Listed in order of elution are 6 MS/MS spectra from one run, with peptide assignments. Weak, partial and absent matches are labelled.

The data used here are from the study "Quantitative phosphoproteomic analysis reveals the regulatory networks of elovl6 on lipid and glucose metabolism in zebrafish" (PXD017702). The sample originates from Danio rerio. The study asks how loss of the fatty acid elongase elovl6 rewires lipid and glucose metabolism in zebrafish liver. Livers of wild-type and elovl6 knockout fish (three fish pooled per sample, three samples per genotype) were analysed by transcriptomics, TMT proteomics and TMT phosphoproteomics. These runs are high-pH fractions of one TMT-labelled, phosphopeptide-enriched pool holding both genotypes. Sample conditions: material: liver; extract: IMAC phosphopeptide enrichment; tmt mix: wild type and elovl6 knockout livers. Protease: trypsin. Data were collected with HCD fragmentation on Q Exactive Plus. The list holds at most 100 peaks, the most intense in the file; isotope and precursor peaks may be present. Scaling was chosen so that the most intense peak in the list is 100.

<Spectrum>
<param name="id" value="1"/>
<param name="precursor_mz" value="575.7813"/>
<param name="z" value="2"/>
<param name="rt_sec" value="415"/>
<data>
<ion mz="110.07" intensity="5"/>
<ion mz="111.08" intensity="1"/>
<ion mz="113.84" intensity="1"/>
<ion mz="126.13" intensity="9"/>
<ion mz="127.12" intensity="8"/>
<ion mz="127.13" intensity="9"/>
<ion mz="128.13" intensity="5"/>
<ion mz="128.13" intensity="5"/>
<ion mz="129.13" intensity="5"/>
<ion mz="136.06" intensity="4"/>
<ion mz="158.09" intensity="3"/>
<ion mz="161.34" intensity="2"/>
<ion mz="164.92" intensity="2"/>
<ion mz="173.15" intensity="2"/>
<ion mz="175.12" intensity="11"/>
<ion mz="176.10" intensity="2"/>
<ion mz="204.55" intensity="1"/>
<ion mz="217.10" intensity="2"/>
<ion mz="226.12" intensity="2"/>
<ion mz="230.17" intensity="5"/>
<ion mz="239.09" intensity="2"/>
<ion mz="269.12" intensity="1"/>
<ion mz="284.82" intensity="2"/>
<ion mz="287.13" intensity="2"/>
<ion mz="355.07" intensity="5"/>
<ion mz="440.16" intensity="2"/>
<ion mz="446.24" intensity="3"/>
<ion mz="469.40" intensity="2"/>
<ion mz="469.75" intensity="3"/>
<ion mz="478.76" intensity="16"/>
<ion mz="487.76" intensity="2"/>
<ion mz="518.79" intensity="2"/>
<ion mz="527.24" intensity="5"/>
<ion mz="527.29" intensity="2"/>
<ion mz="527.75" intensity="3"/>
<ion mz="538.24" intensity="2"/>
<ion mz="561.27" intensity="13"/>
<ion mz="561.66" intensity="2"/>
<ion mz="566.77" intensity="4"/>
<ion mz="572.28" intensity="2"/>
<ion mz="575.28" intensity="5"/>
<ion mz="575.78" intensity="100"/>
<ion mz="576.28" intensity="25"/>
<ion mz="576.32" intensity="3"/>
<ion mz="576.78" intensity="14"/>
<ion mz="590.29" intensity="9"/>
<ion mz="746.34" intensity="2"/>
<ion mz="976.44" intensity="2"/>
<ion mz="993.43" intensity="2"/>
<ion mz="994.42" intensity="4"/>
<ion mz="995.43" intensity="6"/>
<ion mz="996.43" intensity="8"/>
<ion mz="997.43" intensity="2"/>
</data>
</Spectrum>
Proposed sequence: (+229.16)-SEDQGTER (low, 55%); alternatively none of these (low, 45%)
Fragment matches:
575.78 parent²⁺
576.28 parent²⁺ 13C
576.78 parent²⁺ 13C2
561.27 b3
175.12 y1
126.13 reporter
590.29 y5
127.13 reporter
127.12 reporter
128.13 reporter
129.13 reporter
230.17 whole tag
128.13 reporter
566.77 parent-H2O²⁺
446.24 b2
158.09 y1-NH3
287.13 y2-NH3
976.44 b7
572.28 y5-H2O

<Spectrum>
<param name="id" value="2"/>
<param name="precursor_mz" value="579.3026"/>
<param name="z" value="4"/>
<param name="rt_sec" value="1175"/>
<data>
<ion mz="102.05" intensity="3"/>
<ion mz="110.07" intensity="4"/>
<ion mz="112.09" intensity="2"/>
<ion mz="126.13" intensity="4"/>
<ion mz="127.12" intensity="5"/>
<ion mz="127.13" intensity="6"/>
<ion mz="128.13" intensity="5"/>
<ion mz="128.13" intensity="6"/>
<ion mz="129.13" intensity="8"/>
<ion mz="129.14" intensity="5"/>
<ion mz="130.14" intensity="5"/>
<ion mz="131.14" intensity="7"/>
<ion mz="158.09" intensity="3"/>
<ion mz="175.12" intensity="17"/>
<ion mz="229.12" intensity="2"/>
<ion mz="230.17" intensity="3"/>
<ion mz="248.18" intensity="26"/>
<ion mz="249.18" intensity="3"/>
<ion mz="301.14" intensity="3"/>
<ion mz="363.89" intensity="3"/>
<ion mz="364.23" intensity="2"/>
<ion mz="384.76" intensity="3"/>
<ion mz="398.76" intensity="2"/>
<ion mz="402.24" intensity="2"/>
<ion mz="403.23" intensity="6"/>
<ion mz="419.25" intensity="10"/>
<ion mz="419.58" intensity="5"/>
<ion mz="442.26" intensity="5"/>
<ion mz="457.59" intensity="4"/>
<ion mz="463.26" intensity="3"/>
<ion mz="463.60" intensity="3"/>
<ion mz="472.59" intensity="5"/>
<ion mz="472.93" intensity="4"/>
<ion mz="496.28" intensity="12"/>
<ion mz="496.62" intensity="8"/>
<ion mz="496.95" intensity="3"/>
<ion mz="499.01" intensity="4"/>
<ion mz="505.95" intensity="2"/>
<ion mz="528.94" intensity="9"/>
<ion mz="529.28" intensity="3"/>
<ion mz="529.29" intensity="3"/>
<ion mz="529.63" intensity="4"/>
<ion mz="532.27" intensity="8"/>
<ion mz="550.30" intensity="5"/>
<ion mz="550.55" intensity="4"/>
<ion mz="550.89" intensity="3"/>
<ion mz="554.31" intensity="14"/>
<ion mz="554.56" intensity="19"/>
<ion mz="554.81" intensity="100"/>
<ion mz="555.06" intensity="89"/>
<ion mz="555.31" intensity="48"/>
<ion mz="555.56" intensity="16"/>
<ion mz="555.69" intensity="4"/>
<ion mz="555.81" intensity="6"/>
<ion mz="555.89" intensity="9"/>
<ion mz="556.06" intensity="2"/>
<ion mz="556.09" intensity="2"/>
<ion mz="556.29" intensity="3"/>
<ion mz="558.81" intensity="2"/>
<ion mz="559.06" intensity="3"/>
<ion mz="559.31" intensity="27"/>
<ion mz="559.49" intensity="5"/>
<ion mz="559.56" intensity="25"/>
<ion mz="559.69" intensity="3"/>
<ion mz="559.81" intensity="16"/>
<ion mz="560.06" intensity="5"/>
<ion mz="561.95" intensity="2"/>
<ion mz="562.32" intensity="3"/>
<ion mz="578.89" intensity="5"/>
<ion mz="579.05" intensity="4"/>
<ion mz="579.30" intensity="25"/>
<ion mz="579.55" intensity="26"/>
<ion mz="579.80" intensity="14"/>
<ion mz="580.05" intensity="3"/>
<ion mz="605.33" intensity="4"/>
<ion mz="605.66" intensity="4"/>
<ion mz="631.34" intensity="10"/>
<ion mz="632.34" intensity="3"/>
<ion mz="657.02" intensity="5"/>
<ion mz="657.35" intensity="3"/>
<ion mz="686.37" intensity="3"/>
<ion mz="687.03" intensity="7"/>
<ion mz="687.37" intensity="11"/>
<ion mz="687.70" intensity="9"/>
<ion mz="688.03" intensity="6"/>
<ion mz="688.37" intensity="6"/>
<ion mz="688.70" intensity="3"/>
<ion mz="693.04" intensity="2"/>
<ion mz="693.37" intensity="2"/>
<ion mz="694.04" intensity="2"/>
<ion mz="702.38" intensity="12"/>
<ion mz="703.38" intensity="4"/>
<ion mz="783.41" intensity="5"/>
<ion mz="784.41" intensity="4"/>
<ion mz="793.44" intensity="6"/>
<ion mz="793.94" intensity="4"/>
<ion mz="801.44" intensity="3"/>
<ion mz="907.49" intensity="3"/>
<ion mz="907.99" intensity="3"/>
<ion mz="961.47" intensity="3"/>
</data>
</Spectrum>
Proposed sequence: no reliable match

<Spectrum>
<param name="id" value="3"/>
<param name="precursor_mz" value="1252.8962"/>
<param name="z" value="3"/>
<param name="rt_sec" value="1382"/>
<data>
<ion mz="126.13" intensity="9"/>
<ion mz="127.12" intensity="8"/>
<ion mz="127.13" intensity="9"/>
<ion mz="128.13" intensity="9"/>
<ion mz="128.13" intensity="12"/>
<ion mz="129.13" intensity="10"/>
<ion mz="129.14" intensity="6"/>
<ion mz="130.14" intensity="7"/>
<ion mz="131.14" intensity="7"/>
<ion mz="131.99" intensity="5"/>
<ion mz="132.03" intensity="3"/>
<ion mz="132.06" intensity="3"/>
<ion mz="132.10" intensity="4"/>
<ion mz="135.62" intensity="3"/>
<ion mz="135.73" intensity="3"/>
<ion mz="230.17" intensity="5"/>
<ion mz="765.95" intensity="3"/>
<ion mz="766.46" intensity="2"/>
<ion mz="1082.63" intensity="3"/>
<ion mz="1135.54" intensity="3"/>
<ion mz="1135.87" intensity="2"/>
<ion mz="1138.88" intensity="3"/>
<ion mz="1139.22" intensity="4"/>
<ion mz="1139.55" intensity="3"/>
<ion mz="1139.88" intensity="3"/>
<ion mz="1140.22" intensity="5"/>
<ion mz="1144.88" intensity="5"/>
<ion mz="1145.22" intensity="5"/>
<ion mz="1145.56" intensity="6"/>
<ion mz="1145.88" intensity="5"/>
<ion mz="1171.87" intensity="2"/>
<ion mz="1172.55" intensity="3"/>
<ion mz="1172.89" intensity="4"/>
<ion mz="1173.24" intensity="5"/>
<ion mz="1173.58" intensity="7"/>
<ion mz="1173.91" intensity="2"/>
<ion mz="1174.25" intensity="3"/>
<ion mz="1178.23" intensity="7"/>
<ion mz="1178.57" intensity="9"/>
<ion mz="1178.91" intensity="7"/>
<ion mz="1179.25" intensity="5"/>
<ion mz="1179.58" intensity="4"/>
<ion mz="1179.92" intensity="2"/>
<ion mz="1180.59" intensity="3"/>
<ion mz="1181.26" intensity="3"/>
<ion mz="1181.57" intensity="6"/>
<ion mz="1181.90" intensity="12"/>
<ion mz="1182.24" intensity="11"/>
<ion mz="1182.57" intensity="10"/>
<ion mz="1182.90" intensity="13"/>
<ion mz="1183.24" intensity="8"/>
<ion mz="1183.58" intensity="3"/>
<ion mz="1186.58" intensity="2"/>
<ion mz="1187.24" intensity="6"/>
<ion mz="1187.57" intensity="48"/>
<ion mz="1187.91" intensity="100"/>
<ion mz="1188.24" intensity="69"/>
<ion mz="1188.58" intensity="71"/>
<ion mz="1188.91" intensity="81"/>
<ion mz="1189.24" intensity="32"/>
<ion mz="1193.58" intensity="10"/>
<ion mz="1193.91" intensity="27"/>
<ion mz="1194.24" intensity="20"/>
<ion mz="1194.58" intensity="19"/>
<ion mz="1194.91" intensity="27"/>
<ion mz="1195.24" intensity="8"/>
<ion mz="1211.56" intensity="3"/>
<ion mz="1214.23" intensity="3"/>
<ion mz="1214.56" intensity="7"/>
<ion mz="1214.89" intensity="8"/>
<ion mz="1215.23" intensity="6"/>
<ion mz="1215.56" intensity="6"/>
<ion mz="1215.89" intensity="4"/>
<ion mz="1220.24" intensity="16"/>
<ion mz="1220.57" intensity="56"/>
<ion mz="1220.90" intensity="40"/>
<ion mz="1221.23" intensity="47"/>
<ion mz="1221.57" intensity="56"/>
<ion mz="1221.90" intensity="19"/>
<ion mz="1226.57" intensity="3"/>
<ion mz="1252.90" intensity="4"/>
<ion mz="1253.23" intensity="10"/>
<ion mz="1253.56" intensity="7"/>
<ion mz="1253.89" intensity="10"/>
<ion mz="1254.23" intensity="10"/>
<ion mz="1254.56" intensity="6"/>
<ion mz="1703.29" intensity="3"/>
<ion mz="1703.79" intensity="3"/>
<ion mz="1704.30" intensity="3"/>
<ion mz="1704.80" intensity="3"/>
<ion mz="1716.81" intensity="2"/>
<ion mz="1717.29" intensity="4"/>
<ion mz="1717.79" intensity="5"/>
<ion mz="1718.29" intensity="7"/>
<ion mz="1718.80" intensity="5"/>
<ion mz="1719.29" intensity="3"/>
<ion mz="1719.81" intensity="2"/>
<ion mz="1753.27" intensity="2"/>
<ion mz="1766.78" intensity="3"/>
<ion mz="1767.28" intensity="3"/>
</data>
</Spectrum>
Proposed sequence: unidentified

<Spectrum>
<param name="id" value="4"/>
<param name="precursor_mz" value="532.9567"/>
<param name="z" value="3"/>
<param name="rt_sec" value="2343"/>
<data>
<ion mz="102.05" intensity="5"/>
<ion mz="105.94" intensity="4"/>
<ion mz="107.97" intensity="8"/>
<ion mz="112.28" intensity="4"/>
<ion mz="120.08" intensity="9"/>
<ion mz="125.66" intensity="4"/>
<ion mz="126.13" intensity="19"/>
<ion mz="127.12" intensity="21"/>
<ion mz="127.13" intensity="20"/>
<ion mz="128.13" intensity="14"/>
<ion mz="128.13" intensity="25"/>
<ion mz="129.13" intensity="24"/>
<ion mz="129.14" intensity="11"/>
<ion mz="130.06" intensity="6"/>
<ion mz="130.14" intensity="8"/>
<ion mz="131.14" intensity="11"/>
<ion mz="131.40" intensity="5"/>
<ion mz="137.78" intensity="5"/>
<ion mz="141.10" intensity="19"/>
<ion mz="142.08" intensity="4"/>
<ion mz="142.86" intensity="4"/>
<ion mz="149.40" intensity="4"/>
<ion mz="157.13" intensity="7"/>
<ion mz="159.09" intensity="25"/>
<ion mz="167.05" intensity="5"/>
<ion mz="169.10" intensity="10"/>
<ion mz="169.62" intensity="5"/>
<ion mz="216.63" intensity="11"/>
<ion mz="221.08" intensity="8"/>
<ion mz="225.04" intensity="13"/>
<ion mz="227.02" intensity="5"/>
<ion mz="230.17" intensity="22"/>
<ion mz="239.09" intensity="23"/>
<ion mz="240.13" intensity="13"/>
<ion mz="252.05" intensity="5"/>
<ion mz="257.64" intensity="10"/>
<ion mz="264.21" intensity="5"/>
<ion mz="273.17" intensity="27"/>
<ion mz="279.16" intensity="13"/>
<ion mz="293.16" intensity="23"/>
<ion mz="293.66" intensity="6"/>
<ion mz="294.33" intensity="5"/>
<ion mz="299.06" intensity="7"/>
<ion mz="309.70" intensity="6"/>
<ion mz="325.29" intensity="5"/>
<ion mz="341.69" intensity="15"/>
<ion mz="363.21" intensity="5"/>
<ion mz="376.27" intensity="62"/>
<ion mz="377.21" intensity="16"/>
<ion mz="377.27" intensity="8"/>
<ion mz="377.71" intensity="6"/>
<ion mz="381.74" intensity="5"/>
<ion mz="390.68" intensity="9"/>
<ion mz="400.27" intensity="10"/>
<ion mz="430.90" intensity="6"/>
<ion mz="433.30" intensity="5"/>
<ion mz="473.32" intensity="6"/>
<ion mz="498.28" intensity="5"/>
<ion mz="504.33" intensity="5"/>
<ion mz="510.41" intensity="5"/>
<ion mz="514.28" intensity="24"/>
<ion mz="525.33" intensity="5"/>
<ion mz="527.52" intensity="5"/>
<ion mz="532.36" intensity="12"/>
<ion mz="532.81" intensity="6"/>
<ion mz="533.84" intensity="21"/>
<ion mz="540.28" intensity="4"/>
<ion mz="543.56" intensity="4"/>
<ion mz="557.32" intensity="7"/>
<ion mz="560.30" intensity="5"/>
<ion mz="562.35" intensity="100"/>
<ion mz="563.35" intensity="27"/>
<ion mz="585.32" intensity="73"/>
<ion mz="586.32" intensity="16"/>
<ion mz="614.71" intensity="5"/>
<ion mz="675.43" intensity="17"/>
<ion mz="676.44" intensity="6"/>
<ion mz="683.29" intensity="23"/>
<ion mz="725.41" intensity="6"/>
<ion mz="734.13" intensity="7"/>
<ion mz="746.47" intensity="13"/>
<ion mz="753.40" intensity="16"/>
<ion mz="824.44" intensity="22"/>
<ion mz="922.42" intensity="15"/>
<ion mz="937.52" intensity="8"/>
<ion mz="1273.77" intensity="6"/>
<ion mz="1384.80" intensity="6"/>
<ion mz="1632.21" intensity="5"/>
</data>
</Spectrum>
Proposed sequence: (+229.16)-S(+79.97)QSAPAALWK(+229.16) (medium, 75%); alternatively (+229.16)-SQS(+79.97)APAALWK(+229.16) (very low, 25%)
Positional isomers that this scan does not fully resolve.
Fragment matches for the leading candidate:
562.35 y2
585.32 b4-H3PO4
376.27 y1
273.17 y2-NH3²⁺
563.35 y2 13C
159.09 immonium W
128.13 reporter
514.28 b3-H3PO4
129.13 reporter
683.29 b4
824.44 b7-H3PO4
230.17 whole tag
127.12 reporter
127.13 reporter
126.13 reporter
141.10 int AP-CO
675.43 y3
753.40 b6-H3PO4
586.32 b4-H3PO4 13C
922.42 b7
128.13 reporter
746.47 y4
240.13 int APA
131.14 reporter
129.14 reporter
169.10 int AP
377.27 y1 13C
130.14 reporter
937.52 b8-H3PO4
676.44 y3 13C

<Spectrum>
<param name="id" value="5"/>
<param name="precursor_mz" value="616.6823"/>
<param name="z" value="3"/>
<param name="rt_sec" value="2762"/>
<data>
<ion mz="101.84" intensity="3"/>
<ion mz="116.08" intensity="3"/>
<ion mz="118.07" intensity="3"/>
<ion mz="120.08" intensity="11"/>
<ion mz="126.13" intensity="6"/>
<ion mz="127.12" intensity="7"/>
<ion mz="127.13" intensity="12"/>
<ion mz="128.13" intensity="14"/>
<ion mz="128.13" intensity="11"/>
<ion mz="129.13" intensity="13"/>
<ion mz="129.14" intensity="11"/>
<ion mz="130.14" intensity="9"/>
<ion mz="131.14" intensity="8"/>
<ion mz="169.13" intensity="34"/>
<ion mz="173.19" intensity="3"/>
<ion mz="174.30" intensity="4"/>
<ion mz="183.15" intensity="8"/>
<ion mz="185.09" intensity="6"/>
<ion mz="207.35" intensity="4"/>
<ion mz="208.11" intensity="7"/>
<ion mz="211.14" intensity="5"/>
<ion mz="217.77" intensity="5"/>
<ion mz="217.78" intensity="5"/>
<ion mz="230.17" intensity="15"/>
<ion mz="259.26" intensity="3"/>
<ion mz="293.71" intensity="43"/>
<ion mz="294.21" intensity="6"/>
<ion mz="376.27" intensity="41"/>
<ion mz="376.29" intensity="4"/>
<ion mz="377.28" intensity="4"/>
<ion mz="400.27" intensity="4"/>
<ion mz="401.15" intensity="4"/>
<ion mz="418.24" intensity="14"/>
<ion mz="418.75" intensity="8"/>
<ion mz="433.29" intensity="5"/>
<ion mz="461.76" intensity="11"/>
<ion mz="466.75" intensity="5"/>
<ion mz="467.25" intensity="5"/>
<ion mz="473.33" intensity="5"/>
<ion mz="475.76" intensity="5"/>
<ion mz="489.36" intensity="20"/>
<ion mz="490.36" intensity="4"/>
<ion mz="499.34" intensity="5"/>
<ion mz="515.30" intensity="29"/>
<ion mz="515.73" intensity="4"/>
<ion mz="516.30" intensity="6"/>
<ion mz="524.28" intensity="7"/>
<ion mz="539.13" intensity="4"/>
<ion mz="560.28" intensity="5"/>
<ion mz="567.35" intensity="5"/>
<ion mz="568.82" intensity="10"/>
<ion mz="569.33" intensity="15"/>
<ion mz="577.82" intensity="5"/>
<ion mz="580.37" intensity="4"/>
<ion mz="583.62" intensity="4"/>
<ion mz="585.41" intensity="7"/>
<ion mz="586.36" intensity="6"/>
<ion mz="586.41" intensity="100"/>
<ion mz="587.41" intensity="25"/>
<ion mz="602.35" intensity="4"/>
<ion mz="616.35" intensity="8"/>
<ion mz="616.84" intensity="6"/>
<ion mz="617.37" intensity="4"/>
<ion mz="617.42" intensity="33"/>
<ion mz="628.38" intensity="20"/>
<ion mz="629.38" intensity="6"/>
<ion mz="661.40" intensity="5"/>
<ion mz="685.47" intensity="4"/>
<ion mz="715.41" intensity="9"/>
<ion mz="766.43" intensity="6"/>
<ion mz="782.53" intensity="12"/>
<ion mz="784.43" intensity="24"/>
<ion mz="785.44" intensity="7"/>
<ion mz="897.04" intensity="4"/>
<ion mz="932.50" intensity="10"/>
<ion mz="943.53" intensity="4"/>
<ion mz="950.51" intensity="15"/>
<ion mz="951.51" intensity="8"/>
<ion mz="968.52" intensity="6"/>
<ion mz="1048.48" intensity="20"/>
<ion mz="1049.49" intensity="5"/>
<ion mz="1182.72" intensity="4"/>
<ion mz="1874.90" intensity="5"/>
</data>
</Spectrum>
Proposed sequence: (+229.16)-GLDLSS(+79.97)PSPVPLK(+229.16) (fairly high, 90%); alternatively (+229.16)-GLDLSSPS(+79.97)PVPLK(+229.16) (very low, 5%)
Positional isomers that this scan does not fully resolve.
Error: +2.1 ppm
Fragment matches for the leading candidate:
586.41 y3
293.71 y3²⁺
376.27 y1
515.30 b3
587.41 y3 13C
784.43 b6-H3PO4
489.36 y2
628.38 b4
1048.48 b8-H2O
230.17 whole tag
128.13 reporter
129.13 reporter
127.13 reporter
782.53 y5
129.14 reporter
128.13 reporter
715.41 b5
130.14 reporter
183.15 int PL-CO
131.14 reporter
785.44 b6-H3PO4 13C
127.12 reporter
629.38 b4 13C
968.52 b8-H3PO4
294.21 y3²⁺ 13C
126.13 reporter
516.30 b3 13C
185.09 int PS
211.14 int PL
1049.49 b8-H2O 13C
400.27 b2
377.28 y1 13C
490.36 y2 13C
685.47 y4

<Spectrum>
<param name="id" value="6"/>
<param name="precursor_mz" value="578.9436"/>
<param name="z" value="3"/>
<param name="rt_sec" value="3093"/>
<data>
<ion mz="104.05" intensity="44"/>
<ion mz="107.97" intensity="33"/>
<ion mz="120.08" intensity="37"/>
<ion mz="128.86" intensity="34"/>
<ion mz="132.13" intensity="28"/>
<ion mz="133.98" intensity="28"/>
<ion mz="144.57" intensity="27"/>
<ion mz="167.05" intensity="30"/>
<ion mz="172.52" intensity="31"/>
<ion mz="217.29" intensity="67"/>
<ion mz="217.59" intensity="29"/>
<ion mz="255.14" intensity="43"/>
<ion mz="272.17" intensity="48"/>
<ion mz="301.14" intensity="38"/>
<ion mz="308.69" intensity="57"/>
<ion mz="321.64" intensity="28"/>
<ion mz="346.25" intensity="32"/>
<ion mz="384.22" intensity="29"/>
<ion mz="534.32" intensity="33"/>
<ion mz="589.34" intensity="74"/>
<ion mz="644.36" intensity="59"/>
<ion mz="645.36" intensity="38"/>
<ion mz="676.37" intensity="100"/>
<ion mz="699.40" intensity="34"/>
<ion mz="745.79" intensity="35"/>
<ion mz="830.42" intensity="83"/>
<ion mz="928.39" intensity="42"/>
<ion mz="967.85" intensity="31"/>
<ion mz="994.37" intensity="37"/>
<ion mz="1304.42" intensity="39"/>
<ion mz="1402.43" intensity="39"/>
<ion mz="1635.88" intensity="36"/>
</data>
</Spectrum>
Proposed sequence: (+229.16)-TMS(+79.97)LADMSGFLPR (medium, 80%); alternatively (+229.16)-T(+79.97)MSLADMSGFLPR (very low, 10%)
Positional isomers that this scan does not fully resolve.
Fragment matches for the leading candidate:
676.37 y6
830.42 b6-H3PO4
589.34 y5
644.36 b4-H3PO4
272.17 y2
104.05 immonium M
255.14 y2-NH3
928.39 b6
645.36 b4-H3PO4 13C
120.08 immonium F